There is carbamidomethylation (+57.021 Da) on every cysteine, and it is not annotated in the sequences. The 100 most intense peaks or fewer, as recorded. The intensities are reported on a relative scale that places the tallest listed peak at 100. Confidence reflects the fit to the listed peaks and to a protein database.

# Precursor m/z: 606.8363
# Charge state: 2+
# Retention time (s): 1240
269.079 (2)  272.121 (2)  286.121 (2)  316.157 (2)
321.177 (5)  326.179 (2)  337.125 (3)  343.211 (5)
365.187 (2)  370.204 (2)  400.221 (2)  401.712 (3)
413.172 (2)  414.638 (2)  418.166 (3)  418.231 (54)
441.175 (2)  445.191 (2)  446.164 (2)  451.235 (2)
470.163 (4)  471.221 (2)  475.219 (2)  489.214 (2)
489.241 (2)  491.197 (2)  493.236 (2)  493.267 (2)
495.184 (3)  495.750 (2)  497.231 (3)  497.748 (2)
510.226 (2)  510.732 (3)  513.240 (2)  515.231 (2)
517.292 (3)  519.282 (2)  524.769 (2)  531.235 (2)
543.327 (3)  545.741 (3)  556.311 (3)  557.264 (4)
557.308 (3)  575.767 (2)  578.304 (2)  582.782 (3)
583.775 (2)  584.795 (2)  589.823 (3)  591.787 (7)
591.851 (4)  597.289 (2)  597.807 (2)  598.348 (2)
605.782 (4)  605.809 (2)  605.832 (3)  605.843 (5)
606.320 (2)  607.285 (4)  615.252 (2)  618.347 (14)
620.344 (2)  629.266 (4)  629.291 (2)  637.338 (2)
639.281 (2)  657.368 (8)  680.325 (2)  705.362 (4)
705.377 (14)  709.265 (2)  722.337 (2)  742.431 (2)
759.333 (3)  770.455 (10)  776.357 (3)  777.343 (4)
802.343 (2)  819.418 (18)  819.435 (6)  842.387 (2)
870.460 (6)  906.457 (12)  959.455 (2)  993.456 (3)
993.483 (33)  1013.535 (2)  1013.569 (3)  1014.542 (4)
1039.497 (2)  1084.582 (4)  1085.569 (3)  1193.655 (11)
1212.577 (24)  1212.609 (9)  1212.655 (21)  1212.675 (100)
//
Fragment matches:
1212.675	p
770.455	y7
657.368	y6
870.460	b8
343.211	y3
1084.582	y10
543.327	y5
556.311	b5
1013.535	y9
326.179	y3-NH3
Potential peptides:
  KANEINSIPAR - highly likely
Elemental formula: C51H89N17O17 | Theoretical neutral mass: 1211.6622 Da | Precursor mass error: -3.5 ppm | Cleavages seen: 6 of 10 | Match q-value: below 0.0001 | Neutral mass: 1211.658 Da | Residues the ladder does not order: N3-E4, S7-I8, P9-R11

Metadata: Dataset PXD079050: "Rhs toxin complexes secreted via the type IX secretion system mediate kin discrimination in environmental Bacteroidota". Species sampled: Chryseobacterium nematophagum. The sample was digested using trypsin. MS instrument: timsTOF HT.